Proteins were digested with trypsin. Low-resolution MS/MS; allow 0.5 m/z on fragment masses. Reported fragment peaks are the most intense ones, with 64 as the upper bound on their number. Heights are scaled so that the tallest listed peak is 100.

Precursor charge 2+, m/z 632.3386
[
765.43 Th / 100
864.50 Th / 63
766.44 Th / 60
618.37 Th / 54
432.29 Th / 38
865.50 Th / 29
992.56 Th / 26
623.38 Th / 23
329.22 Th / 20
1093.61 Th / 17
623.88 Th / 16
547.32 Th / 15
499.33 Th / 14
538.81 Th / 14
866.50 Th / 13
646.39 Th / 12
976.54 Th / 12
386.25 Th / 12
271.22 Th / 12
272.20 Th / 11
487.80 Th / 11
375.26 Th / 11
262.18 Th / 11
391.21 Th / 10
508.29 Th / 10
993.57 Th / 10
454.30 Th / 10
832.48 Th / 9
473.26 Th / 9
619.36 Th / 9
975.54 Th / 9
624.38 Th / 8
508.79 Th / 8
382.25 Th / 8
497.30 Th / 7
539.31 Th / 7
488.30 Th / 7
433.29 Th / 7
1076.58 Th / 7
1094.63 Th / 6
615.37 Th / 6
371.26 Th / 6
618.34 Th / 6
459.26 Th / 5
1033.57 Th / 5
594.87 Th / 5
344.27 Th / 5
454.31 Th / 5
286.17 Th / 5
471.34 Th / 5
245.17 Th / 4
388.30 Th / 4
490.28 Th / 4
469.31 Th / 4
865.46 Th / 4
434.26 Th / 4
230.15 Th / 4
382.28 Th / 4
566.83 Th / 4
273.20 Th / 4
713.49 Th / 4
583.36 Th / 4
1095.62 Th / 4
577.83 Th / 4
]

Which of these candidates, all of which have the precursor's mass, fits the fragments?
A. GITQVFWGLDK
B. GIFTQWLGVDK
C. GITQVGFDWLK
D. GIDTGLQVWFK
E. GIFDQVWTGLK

A, which is GITQVFWGLDK. Matched b and y ions per candidate: 13 for A, 4 for B, 8 for C, 3 for D and 4 for E.

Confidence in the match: 0.99
Assignments:
m/z 245.17: y2-NH3
m/z 262.18: y2
m/z 272.20: b3
m/z 375.26: y3
m/z 382.25: b4-H2O
m/z 432.29: y4
m/z 433.29: y4 13C
m/z 471.34: a5
m/z 487.80: y8-H2O²⁺
m/z 499.33: b5
m/z 547.32: y9²⁺
m/z 618.37: y5
m/z 619.36: y5 13C
m/z 623.38: p-H2O²⁺
m/z 646.39: b6
m/z 765.43: y6
m/z 766.44: y6 13C
m/z 832.48: b7
m/z 864.50: y7
m/z 865.46: y7 13C
m/z 975.54: y8-NH3
m/z 992.56: y8
m/z 993.57: y8 13C
m/z 1076.58: y9-NH3
m/z 1093.61: y9
m/z 1094.63: y9 13C